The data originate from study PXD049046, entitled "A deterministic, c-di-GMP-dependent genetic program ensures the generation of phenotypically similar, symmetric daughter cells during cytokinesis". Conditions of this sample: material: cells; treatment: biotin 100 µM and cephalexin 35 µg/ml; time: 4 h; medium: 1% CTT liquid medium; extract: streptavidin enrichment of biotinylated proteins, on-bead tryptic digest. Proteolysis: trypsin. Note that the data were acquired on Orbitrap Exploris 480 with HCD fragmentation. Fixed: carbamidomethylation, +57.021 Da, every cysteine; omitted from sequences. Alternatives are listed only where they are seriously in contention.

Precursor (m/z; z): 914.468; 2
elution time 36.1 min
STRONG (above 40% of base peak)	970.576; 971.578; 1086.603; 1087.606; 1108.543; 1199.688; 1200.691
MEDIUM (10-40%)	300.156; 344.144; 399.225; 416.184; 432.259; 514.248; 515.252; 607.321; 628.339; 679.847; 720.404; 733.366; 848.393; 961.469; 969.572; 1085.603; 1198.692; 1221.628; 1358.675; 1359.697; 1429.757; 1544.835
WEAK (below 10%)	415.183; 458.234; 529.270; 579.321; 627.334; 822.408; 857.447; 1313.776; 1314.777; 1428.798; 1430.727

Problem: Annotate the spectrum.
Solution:
300.156: b3
399.225: b4
432.259: y4
529.270: y5-H2O
579.321: a6
607.321: b6
679.847: y11++
720.404: b7
733.366: y6
822.408: y14++
848.393: y7
961.469: y8
1108.543: y9
1221.628: y10
1358.675: y11

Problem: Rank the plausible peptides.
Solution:
* AIDVAHIFIDWDGTVR: confident

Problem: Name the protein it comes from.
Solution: non-specific serine/threonine protein kinase (MXAN_1234, Q1DCY0), residues 187 to 202; it is shared, with other genes numbering 1.